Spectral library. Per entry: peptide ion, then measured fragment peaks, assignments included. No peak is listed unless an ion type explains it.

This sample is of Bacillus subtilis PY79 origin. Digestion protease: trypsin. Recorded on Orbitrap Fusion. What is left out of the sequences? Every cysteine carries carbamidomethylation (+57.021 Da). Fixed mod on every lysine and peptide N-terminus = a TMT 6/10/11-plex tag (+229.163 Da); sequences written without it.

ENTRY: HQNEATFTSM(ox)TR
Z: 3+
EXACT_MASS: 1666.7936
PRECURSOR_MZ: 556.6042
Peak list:
{101.071, 7} (Imm-Q)
{102.055, 5} (Imm-E)
{110.071, 6} (Imm-H)
{120.081, 20} (Imm-F)
{175.119, 27} (y1)
{230.170, 47} (intact tag)
{259.140, 6} (y2-NH3)
{276.167, 5} (y2)
{339.234, 10} (a1)
{367.229, 69} (b1)
{446.236, 17} (y4-CH4SO)
{446.727, 10} (b6-H2O++)
{467.292, 8} (a2)
{495.288, 59} (b2)
{510.235, 11} (y4)
{547.284, 51} (y5-CH4SO)
{592.308, 22} (b3-NH3)
{609.331, 100} (b3)
{611.283, 30} (y5)
{694.353, 52} (y6-CH4SO)
{710.380, 41} (a4)
{721.347, 31} (b4-NH3)
{738.375, 95} (b4)
{758.351, 18} (y6)
{792.384, 17} (b5-NH3)
{795.401, 69} (y7-CH4SO)
{809.413, 32} (b5)
{859.399, 18} (y7)
{866.438, 31} (y8-CH4SO)
{892.444, 12} (b6-H2O)
{910.466, 8} (b6)
{930.436, 6} (y8)
{995.478, 5} (y9-CH4SO)
Reliability: secure, 99%